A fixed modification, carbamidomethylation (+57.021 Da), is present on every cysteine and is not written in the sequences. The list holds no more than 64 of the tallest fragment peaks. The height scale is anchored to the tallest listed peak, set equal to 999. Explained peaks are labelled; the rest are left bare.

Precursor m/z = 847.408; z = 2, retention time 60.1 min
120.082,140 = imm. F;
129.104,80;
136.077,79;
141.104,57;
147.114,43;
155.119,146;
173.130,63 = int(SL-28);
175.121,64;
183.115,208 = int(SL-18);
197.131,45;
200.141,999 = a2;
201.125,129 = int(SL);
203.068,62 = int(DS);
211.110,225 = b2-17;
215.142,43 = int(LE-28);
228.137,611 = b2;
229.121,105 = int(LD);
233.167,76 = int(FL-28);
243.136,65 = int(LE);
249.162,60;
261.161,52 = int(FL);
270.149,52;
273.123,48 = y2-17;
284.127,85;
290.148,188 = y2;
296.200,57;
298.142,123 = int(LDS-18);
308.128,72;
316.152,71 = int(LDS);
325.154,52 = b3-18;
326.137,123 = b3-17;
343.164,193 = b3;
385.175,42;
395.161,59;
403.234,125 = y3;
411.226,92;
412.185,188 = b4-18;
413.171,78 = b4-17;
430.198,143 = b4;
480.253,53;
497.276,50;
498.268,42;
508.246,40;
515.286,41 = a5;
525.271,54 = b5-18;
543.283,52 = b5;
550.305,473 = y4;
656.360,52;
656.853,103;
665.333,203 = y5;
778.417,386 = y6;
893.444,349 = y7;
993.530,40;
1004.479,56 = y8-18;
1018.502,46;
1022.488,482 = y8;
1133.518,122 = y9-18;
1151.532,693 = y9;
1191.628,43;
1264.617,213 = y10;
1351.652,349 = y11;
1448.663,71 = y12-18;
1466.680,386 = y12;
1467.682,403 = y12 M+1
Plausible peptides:
  NLDSLEEDLDFLRD	99%
Source protein: Prefoldin subunit 3 (VBP1, P61758); Position in protein: 154-167; Species: Homo sapiens; Observed mass: 1692.801 Da

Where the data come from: Biological source: Homo sapiens. Method used for fragmentation: HCD.